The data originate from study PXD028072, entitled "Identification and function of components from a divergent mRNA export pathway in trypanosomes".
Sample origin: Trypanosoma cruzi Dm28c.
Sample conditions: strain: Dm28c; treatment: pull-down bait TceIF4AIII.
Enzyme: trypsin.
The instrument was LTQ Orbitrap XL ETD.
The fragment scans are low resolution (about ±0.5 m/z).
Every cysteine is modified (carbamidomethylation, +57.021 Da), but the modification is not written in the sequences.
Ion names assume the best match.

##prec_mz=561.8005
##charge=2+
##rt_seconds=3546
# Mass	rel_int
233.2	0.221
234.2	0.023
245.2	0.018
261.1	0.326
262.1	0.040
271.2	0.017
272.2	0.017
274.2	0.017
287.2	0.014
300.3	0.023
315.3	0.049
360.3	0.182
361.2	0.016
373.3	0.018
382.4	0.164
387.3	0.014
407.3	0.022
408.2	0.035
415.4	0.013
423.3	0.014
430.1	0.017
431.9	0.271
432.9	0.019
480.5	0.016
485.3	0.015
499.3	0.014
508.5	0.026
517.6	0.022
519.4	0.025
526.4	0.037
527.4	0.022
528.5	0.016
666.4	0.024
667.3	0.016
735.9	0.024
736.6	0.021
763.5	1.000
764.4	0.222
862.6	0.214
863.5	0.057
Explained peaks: 519.4 -> y4 | 666.4 -> y5 +F | 763.5 -> y6 +P | 382.4 -> y6²⁺ | 862.6 -> y7 +V | 431.9 -> y7²⁺ | 261.1 -> b2 +FI | 360.3 -> b3 +V | 233.2 -> a2 | 361.2 -> b3+i | 764.4 -> y6+i | 863.5 -> y7+i
Proposed peptide: FIVPFT[Formyl]QSR (85%); alternatively something else (15%)
Modifications: formylation on T6; Elemental formula: C53H79N13O14; Calculated mass: 1121.5869 Da; Error: -0.4 ppm; Backbone bonds with an ion: 4 of 8; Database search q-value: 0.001; Source protein: Probable eukaryotic initiation factor 4A (TCDM_08391, V5ASE8); Residues: 53-61; Species: Trypanosoma cruzi; Order not shown by the fragments: F1-I2, T6-R9